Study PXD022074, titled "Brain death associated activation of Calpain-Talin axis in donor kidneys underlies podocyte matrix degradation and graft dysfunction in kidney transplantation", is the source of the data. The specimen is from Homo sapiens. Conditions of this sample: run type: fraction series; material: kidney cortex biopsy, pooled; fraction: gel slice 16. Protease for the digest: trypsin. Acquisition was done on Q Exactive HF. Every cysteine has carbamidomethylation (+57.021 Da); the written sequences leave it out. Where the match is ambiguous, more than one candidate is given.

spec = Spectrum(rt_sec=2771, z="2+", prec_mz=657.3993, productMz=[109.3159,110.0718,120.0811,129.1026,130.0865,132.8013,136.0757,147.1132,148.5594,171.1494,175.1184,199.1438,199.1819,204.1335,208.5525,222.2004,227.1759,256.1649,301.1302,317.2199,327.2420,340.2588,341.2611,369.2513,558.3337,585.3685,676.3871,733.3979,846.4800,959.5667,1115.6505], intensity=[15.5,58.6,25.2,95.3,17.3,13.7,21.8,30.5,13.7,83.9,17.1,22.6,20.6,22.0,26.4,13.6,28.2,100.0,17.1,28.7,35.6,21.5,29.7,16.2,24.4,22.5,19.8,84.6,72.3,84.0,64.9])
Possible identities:
- VVGVLLGSWQKK 0.99
Chemical formula: C62H104N16O15
Error: -2.0 ppm
Intensity explained: 67%
Cleavages seen: 7 of 11
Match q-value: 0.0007
Marked peaks: y1-H2O = 129.1026; y1-NH3 = 130.0865; y1 = 147.1132; a2 = 171.1494; b2 = 199.1438; int. LL-CO = 199.1819; int. LL = 227.1759; b3 = 256.1649; int. VGVL = 369.2513; y10 2+ = 558.3337; y5 = 676.3871; y6 = 733.3979; y7 = 846.4800; y8 = 959.5667; y10 = 1115.6505